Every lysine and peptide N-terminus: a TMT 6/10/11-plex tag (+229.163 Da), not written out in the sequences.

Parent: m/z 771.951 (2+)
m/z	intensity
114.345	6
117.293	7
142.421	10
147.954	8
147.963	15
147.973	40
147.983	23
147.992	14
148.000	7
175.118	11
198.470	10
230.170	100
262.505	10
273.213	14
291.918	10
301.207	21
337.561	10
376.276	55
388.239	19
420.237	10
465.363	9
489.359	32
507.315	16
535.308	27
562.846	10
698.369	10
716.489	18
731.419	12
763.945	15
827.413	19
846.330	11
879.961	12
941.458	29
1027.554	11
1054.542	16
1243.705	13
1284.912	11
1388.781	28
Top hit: ASFYENIIK (prob. 99%)
Calculated mass: 1541.8859 Da
Backbone bonds with an ion: 8 of 8
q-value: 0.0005
Source protein: Dedicator of cytokinesis 5 (DOCK5, A0A8C0Z341)
Residues: 1346-1354
Organism: Canis lupus
Order not shown by the fragments: none
What each peak is: y1 = 376.28, y2 = 489.36, y4 = 716.49, b1 = 301.21, b2 = 388.24, b3 = 535.31, b4 = 698.37, b5 = 827.41, b6 = 941.46, b7 = 1054.54, a1 = 273.21, a3 = 507.32, cleaved tag = 230.17

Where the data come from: Organism: Canis lupus familiaris. Sample details: strain: MDCK-II. Digestion of the proteins employed trypsin. Acquired on Orbitrap Fusion Lumos.